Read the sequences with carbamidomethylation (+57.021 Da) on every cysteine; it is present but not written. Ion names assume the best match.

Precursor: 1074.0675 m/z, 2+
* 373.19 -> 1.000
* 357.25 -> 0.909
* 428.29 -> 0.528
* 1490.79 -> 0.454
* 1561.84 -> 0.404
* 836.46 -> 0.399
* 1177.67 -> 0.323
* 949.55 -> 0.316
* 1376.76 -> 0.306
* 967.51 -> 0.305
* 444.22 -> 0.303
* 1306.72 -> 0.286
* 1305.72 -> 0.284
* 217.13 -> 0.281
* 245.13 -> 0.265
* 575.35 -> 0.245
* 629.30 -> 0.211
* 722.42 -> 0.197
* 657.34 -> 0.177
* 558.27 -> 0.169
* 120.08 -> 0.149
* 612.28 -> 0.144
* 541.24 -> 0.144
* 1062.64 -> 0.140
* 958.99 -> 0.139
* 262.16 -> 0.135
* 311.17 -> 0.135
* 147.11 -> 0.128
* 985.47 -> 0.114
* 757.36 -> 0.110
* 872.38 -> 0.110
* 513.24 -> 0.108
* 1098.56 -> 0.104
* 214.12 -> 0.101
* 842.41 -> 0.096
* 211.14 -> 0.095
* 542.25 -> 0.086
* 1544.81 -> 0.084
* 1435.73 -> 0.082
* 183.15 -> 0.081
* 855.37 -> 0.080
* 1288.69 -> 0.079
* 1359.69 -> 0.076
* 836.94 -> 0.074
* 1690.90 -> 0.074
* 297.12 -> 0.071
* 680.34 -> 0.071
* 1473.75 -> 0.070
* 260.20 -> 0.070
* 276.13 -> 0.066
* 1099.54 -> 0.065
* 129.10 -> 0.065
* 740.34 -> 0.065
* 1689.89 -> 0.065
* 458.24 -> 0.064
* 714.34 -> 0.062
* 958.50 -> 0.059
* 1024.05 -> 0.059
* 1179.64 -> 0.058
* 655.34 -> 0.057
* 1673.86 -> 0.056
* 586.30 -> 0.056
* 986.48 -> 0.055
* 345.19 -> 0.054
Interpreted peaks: imm F = 120.08, y(1)-18 = 129.10, y(1) = 147.11, internal-LP-28 = 183.15, internal-LP = 211.14, b(2) = 214.12, internal-PF-28 = 217.13, internal-PF = 245.13, y(2) = 260.20, internal-FQ = 276.13, b(3) = 311.17, y(3) = 357.25, internal-PFQ = 373.19, y(4) = 428.29, internal-PFQA = 444.22, b(4) = 458.24, internal-PFQAN = 558.27, y(5) = 575.35, b(5) = 586.30, internal-PFQANA = 629.30, b(6) = 657.34, y(6) = 722.42, y(7) = 836.46, y(15)-17^2+ = 836.94, b(8) = 842.41, y(8) = 949.55, y(17)-18^2+ = 958.50, y(17)-17^2+ = 958.99, y(17)^2+ = 967.51, y(18)^2+ = 1024.05, y(9) = 1062.64, y(10) = 1177.67, y(11)-17 = 1288.69, y(11) = 1305.72, y(11) isotope = 1306.72, y(12) = 1376.76, y(13) = 1490.79, y(14)-17 = 1544.81, y(14) = 1561.84, y(15) = 1689.89, y(15) isotope = 1690.90
Match: [+43.0058]-GLPFQANAQDIINFFAPLK
Reliability: very strong
Other contenders: none
Theoretical neutral mass: 2146.1211 Da; Mass error: -0.3 ppm; Protein match: G-rich sequence factor 1 (GRSF1, Q12849); Residues: 407-425

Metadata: The material is from Homo sapiens. The peptides result from digestion with trypsin. Precursors were fragmented using HCD.